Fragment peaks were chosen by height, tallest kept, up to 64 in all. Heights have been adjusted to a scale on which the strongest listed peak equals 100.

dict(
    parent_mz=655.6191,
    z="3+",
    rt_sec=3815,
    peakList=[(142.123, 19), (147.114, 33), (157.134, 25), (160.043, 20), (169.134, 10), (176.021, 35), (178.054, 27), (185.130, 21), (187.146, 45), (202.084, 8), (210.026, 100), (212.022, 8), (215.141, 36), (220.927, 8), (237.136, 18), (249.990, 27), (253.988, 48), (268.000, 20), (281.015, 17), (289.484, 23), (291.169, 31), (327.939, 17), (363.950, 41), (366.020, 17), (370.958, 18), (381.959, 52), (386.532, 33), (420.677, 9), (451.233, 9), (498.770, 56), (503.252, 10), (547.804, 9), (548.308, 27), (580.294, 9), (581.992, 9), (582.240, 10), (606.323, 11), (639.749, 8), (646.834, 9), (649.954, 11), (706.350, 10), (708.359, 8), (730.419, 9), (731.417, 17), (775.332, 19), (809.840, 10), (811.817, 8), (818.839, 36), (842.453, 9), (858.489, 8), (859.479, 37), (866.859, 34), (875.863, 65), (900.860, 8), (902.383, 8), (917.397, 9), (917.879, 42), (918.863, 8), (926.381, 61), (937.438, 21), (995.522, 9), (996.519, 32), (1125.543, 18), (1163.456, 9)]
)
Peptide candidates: no confident match

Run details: The peptides result from digestion with trypsin. Mass spectrometer used: Q Exactive.